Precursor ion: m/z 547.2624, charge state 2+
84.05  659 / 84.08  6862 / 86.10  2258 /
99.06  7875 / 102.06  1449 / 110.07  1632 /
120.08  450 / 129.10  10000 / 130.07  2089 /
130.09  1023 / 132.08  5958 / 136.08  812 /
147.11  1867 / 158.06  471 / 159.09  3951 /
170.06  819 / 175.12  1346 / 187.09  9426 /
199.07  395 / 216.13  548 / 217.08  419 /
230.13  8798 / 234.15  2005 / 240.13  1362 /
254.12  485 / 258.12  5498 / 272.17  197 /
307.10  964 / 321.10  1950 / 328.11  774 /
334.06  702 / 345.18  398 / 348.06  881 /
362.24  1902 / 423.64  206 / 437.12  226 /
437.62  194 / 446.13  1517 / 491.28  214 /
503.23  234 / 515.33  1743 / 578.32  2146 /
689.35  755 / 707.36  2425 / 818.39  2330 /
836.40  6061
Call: AWEESEKSK - 0.99
Modified residues: none
Molecular formula: C47H72N12O18
Theoretical neutral mass: 1092.5088 Da
Intensity explained: 57%
Bond coverage: 7 of 8
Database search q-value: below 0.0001
Peak identities:
147.11	y1 +K
234.15	y2 +S
362.24	y3 +K
491.28	y4 +E
578.32	y5 +S
707.36	y6 +E
836.40	y7 +E
258.12	b2 +AW
129.10	y1-H2O
130.09	y1-NH3
216.13	y2-H2O
689.35	y6-H2O
345.18	y6-H2O++
818.39	y7-H2O
503.23	y8-NH3++
230.13	a2
84.05	imm. E-H2O
84.08	imm. K-NH3
102.06	imm. E
159.09	imm. W

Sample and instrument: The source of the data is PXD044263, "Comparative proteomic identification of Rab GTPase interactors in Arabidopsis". The sample was sourced from Arabidopsis thaliana. Experimental condition: strain: Col-0; material: roots; treatment: naphthyl acetic acid; dose: 5 µM; time: 3 days after treatment (17 days growth); medium: 0.3x Murashige and Skoog, 1% sucrose, liquid; extract: anti-GFP co-immunoprecipitation of crosslinked microsomes. The sample was digested using trypsin. Spectra from Q Exactive.